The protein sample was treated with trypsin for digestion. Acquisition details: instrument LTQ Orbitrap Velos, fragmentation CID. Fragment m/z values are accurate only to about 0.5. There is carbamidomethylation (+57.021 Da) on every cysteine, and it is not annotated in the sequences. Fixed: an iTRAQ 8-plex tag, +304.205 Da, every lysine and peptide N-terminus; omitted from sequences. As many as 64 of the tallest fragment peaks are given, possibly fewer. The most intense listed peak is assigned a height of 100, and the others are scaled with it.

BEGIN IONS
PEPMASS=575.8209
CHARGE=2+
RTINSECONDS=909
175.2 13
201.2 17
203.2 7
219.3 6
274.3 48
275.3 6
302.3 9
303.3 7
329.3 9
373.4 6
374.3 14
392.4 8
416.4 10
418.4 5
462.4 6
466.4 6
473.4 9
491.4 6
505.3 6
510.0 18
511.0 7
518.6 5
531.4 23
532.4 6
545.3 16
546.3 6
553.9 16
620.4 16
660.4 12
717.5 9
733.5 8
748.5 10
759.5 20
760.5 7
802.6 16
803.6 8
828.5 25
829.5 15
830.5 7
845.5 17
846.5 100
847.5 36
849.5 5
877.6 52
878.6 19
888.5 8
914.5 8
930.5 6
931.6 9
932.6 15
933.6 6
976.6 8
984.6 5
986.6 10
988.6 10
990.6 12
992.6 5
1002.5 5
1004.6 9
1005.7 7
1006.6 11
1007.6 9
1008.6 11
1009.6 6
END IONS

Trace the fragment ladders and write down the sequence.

Precursor m/z = 575.8209, charge = 2+, neutral mass = 1149.627 Da.

Starting from water plus a proton (19.018), the y series reads from the C-terminus:
y1 175.2: +156.2 = R
y2 274.3: +99.1 = V
y4 531.4: +257.1 = perhaps A + W, or C(+57.02) + P, or E + Q, or R + T (order unknown)
y5 660.4: +129.0 = E
y6 759.5: +99.1 = V
Step from the final y ion to the whole peptide (MH+): 391.1 = S with the terminal +304.21

b ladder as read from the N-terminus, with a proton (1.007) as the base:
b1 392.4: +391.4 = S with the terminal +304.21
b2 491.4: +99.0 = V
b3 620.4: +129.0 = E
b4 748.5: +128.1 = Q
b5 877.6: +129.1 = E
b6 976.6: +99.0 = V
Between the last b ion and the whole peptide (MH+ - H2O): 156.0 = R

SVEQEVR, calculated mass 1149.630 Da, is the peptide that was matched.

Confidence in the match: 99%
Fragment matches: 877.6 b5, 274.3 y2, 531.4 y4, 759.5 y6, 878.6 b5+i, 620.4 b3, 175.2 y1, 660.4 y5, 748.5 b4, 473.4 b2-H2O, 976.6 b6, 392.4 b1, 760.5 y6+i, 491.4 b2, 532.4 y4+i, 849.5 a5